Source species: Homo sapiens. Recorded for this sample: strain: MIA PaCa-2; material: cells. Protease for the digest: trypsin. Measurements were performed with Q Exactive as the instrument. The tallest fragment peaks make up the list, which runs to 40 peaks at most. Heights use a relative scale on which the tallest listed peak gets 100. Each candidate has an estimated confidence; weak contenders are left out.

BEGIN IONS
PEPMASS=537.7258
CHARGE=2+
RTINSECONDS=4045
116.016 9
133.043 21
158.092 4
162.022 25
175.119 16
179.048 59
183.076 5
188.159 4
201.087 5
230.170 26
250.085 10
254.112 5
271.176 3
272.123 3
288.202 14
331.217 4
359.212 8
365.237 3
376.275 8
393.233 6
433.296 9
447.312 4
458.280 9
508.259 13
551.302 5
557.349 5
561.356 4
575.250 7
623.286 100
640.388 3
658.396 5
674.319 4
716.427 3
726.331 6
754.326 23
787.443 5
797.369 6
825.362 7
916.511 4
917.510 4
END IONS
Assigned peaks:
133.043	imm C(cam)
179.048	y1
230.170	tag ion
250.085	y2
365.237	a1
393.233	b1
508.259	b2
623.286	b3
726.331	a4
754.326	b4
797.369	a5
825.362	b5
Interpretation: (+229.16)-YDDMAAC(+57.02) (firm)
Mods: a TMT 6/10/11-plex tag on the N-terminus and carbamidomethylation on C7 | Error: +0.9 ppm | Share of listed intensity explained: 61% | Backbone bonds with an ion: 6 of 6 | Order taken from the database: none